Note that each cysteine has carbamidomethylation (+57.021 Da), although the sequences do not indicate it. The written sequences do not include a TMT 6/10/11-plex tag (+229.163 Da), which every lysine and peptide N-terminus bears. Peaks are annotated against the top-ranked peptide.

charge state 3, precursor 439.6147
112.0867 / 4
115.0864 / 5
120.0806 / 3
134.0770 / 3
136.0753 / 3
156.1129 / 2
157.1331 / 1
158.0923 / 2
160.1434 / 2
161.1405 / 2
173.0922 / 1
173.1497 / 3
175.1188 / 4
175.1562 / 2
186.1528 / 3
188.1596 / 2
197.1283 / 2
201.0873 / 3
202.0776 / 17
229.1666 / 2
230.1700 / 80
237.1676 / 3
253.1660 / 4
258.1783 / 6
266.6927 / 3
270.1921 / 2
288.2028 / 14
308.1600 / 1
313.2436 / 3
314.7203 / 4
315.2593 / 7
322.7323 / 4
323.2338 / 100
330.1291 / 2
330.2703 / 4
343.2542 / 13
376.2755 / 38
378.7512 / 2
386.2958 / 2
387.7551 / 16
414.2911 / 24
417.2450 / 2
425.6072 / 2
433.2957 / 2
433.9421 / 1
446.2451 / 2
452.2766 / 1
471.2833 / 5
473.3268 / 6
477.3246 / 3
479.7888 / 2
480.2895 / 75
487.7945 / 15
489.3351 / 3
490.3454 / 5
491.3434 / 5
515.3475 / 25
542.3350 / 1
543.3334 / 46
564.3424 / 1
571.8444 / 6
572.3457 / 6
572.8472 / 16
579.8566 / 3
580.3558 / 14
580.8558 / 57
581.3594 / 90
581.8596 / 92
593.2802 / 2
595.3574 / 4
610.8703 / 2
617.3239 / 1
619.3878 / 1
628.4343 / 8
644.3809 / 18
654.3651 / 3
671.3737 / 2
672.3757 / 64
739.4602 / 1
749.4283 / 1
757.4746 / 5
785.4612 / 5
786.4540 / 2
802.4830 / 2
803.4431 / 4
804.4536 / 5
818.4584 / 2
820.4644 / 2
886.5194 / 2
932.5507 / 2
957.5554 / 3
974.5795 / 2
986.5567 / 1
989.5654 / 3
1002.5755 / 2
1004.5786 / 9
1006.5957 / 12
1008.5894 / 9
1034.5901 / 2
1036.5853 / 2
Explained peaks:
ion	m/z
y1+ +K	376.2755
y2++ +R	266.6927
y3++ +L	323.2338
y4++ +E	387.7551
y5++ +E	452.2766
y6+ +A	974.5795
y6++	487.7945
b1+ +L	343.2542
b2+ +A	414.2911
b3+ +E	543.3334
b4+ +E	672.3757
b5+ +L	785.4612
b6++ +R	471.2833
y2-NH3++	258.1783
y3-NH3+	628.4343
y3-NH3++	314.7203
y4-NH3+	757.4746
y4-H2O++	378.7512
y5-NH3+	886.5194
y6-NH3+	957.5554
b4-H2O+	654.3651
a1+	315.2593
a2+	386.2958
a4+	644.3809
p-NH3+++	433.9421
internal AEE	330.1291
R-NH3 immonium	112.0867
whole tag	230.1700
Likeliest peptide: LAEELRK, probability 0.50; or LAEEIRK, probability 0.50

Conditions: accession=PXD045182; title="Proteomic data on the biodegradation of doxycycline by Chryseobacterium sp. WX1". The sample was taken from Chryseobacterium sp. P567. The sample: strain: WX1; material: cells; time: 24 h; medium: doxycycline degradation medium. The proteins had been digested by trypsin. Acquisition: HCD on Orbitrap Exploris 480.